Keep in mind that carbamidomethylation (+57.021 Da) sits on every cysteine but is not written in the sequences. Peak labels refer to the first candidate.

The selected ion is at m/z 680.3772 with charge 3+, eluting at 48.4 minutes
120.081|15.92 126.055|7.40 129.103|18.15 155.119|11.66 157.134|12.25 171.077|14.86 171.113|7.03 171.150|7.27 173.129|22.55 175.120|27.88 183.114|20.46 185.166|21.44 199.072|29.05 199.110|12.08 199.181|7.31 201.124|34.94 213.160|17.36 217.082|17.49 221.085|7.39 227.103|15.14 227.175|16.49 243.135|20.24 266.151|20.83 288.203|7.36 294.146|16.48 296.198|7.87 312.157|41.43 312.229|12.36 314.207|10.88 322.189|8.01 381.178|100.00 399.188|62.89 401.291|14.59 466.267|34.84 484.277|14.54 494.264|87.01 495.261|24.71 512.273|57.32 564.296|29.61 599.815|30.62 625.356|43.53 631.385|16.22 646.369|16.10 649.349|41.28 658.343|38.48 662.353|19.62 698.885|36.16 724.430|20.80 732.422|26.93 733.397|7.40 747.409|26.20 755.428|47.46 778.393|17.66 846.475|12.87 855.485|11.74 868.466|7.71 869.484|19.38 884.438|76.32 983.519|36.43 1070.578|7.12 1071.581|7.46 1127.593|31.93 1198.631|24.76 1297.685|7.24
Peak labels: y1 +R = 175.120; y2 +L = 288.203; y3 +I = 401.291; y5 +TE = 631.385; y6 +T = 732.422; y7 +H = 869.484; y9 +GG = 983.519; y10 +S = 1070.578; y11 +G = 1127.593; y11²⁺ = 564.296; y12 +A = 1198.631; y12²⁺ = 599.815; y13 +V = 1297.685; y13²⁺ = 649.349; y14²⁺ +V = 698.885; y15²⁺ +L = 755.428; y17²⁺ +SI = 855.485; b2 +ES = 217.082; y17-H2O²⁺ = 846.475; b2-H2O = 199.072; b3-H2O = 312.157; b4-H2O = 399.188; b5-H2O = 512.273; b6-H2O = 625.356; b7-H2O = 724.430; int. VA = 171.113; int. SL-CO = 173.129; int. SL-H2O = 183.114; int. LV-CO = 185.166; int. IL-CO = 199.181; int. SL = 201.124; int. LV = 213.160; int. IL = 227.175; int. EI = 243.135; int. LSI-H2O = 296.198; int. LVV = 312.229; int. LSI = 314.207; y10 13C = 1071.581
Rank 1: ESLSILVVAGSGGHTTEILR
ID confidence: very strong, 99%
Bonds covered: 15 of 19 | Species: Homo sapiens | Order taken from the database: E1-S2, S4-I5, T16-E17

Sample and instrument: Material from Homo sapiens was analysed. Cleaved with trypsin. Fragmented using HCD.